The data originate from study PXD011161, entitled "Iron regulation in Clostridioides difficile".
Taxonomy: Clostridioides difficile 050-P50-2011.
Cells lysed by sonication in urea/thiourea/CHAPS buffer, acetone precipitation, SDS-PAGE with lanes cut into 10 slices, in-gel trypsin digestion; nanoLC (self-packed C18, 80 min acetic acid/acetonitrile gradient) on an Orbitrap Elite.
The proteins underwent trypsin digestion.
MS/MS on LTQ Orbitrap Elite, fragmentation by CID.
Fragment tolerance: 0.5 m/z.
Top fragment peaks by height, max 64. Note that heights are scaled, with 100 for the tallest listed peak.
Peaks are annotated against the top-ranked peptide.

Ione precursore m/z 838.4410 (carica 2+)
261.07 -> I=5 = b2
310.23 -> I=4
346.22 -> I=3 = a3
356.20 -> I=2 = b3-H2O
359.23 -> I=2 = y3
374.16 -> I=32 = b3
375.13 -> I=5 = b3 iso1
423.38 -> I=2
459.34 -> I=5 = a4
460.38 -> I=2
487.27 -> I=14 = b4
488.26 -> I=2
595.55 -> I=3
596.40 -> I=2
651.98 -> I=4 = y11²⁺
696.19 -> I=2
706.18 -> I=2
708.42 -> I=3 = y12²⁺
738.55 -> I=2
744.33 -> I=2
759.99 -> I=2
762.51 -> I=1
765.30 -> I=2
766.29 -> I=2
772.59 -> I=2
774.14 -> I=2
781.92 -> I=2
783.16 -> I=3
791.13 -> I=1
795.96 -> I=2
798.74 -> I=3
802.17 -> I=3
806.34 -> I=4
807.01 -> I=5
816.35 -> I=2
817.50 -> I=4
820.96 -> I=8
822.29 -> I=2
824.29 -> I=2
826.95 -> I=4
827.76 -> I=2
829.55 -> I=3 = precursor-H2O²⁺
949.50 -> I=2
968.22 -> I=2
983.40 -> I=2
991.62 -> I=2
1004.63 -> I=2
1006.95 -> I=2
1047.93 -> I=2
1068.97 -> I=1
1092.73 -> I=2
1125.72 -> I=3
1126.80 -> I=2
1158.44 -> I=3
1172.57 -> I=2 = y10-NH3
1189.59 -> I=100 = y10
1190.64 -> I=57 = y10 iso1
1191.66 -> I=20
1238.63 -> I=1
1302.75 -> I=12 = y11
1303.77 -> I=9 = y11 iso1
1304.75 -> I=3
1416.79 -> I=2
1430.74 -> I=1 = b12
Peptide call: M(ox)LLIPTNEELM(ox)IAR [secure, 99%]
PTMs: oxidation on M1 and oxidation on M11
Molecular formula: C72H126N18O23S2
Calculated monoisotopic mass: 1674.8685 Da
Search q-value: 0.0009
Organism: Clostridioides difficile
Precursor neutral mass: 1674.867 Da
Order taken from the database: M1-L2, P5-M11, A13-R14